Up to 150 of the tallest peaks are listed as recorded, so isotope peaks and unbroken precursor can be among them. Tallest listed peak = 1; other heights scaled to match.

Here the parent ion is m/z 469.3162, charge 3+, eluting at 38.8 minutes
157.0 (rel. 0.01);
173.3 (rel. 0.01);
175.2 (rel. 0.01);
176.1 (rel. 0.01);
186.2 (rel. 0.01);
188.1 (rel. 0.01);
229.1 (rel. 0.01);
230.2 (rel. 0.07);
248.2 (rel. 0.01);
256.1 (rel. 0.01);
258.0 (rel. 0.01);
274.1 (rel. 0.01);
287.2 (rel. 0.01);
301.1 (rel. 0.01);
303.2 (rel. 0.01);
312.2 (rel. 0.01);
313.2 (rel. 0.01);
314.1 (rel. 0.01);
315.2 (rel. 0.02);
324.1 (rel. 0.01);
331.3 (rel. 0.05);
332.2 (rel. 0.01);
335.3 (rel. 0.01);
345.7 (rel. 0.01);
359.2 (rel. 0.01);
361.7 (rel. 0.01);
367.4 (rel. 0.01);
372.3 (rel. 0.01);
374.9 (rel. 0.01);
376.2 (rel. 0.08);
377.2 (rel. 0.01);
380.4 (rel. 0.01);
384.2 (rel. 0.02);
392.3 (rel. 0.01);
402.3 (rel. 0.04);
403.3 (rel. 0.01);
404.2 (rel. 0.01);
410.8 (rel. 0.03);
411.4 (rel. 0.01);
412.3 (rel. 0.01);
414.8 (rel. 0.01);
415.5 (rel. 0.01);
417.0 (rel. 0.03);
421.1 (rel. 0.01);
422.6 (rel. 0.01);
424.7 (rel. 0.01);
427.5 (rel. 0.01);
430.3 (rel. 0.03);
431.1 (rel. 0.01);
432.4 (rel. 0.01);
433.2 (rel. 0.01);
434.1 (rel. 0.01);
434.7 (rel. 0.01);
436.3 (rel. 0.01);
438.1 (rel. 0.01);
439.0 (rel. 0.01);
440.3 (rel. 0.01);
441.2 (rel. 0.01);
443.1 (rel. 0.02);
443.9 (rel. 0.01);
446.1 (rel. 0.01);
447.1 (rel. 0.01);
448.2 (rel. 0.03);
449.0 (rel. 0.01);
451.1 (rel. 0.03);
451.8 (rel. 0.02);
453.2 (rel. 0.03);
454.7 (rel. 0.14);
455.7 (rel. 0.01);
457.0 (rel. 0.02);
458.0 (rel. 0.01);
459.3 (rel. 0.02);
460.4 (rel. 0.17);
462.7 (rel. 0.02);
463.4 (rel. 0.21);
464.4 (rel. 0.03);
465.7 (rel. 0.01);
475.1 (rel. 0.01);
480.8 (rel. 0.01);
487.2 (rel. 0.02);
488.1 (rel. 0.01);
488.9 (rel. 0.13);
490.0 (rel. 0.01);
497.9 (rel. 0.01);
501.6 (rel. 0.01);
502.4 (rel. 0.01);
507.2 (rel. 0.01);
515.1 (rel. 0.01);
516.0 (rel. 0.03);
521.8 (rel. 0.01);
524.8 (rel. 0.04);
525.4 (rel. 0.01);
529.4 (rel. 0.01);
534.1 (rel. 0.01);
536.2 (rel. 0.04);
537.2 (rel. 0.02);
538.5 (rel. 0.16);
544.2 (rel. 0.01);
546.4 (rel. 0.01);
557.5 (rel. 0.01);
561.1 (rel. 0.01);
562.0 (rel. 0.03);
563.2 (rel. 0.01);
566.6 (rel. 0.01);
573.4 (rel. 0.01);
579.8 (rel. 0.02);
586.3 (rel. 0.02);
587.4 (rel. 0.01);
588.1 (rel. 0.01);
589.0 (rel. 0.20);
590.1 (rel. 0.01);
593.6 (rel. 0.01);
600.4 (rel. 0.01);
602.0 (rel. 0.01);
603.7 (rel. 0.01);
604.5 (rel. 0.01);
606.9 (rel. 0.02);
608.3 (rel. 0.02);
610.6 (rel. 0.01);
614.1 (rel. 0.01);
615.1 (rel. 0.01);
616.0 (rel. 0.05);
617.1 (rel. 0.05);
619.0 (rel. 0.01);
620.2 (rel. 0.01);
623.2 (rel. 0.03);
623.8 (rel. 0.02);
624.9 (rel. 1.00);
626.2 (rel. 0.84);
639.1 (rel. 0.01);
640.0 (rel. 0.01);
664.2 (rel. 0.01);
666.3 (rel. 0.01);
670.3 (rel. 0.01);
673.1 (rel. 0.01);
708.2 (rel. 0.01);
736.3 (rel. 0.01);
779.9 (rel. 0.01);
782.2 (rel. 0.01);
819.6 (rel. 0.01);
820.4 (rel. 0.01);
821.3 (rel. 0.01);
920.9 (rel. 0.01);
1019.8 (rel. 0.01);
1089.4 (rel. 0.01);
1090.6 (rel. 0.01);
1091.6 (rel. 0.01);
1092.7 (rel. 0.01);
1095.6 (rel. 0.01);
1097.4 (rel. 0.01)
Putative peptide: [TMT6plex]-TVGVSK[TMT6plex]K[TMT6plex] [0.95]
Theoretical neutral mass: 1404.9273 Da
Mass error: -0.4 ppm
Share of listed intensity explained: 21%
Backbone bonds with an ion: 5 of 6
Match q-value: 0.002
Neutral mass: 1404.927 Da
Order taken from the database: S5-K6
Matched peaks:
m/z 331.3: b1
m/z 376.2: y1
m/z 377.2: y1 isotope
m/z 402.3: a2
m/z 410.8: y3^2+
m/z 430.3: b2
m/z 459.3: a3
m/z 460.4: y4^2+
m/z 463.4: precursor-18^3+
m/z 488.9: y5^2+
m/z 516.0: b6^2+
m/z 538.5: y6^2+
m/z 586.3: b4
m/z 587.4: b4 isotope

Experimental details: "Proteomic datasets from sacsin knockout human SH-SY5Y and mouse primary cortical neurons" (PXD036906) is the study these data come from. The origin of the sample is Mus musculus. The enzyme used for digestion was trypsin. The peptide ions were fragmented by CID. The fragment scans are low resolution (about ±0.5 m/z).